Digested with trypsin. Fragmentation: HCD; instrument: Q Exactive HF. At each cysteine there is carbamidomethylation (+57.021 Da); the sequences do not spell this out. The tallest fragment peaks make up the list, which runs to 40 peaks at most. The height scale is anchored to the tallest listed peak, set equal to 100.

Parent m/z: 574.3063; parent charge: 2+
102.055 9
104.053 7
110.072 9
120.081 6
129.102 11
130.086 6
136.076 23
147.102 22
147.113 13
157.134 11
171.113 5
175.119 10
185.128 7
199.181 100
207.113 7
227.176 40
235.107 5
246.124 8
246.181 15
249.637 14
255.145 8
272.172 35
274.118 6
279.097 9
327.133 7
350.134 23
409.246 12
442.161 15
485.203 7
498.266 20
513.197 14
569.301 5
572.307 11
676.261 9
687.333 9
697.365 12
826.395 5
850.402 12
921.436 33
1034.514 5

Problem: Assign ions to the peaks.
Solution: 199.18 is a_2, 227.18 is b_2, 921.44 is y_7, 136.08 is immonium Y, 350.13 is internal-AYD, 246.18 is y_2, 442.16 is internal-YDY, 513.20 is internal-AYDY, 147.11 is y_1, 850.40 is y_6, 409.25 is y_3, 157.13 is internal-LA-CO, 572.31 is y_4, 129.10 is y_1-H2O, 687.33 is y_5, 279.10 is internal-YD, 185.13 is internal-LA, 327.13 is internal-YY, 207.11 is internal-AY-CO, 130.09 is y_1-NH3, 235.11 is internal-AY, 1034.51 is y_8

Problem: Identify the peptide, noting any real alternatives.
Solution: LLAYDYYVK (0.99)

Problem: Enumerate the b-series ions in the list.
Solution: b2.

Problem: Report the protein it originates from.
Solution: Uncharacterized protein (CHLRE_18g750047v5, A0A2K3CNK7), residues 4260 to 4268; number of other genes with the same peptide: 3.

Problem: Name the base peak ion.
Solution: Identity of m/z 199.181: a_2 - the first 2 residues (LL), charge 1+, minus CO.